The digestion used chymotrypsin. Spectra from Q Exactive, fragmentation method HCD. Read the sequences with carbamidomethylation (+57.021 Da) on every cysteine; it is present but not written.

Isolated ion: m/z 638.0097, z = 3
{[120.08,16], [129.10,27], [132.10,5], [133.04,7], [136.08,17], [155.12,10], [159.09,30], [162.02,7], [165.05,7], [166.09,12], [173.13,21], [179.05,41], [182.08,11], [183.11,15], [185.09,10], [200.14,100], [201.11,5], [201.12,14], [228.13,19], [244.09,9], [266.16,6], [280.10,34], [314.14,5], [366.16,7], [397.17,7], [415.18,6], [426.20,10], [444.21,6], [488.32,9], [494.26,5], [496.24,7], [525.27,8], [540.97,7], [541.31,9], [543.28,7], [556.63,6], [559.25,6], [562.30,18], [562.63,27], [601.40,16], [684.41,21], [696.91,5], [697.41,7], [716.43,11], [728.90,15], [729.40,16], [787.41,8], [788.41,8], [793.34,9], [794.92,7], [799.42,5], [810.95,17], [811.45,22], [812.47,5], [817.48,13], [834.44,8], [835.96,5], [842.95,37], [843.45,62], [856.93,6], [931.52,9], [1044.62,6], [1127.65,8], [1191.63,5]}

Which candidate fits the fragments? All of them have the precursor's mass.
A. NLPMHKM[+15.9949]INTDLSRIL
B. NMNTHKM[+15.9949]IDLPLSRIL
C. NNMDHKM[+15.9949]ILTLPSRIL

Selected: A, NLPMHKM[+15.9949]INTDLSRIL.

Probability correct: 99%
Assigned peaks:
a2 200.14
y14^2+ iso1 843.45
y14^2+ 842.95
y14^3+ iso1 562.63
y14-64^2+ iso1 811.45
b2 228.13
y14^3+ 562.30
y14-64^2+ 810.95
y12^2+ iso1 729.40
y5 601.40
y12^2+ 728.90
y7 817.48
y6 716.43
b7-17^2+ 426.20
y8 931.52
y4 488.32
y10-64 1127.65
int. PMH 366.16
int. INTD 444.21
y9 1044.62
y10 1191.63
y1 132.10
int. PMHK 494.26